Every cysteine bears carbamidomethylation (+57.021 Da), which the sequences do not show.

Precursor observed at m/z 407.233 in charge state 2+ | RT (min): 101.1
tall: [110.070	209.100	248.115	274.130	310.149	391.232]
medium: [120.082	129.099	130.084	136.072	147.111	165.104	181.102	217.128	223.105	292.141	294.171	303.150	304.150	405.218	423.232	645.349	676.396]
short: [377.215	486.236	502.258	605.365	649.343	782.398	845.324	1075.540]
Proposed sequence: HATIPFK
Estimated probability: 99%
Share of listed intensity explained: 66%
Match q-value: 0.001
Precursor neutral mass: 812.451 Da
Residues whose order the peaks leave open: none
Annotation: {"110.07": "imm H", "120.08": "imm F", "129.10": "y1-H2O", "130.08": "y1-NH3", "147.11": "y1", "181.10": "a2", "209.10": "b2", "292.14": "b3-H2O", "294.17": "y2", "310.15": "b3", "391.23": "y3", "405.22": "b4-H2O", "423.23": "b4", "605.37": "y5", "649.34": "b6-H2O", "676.40": "y6"}

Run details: In terms of species, the sample is from Arabidopsis thaliana. enzyme=trypsin. The mass spectrometer was TripleTOF 5600.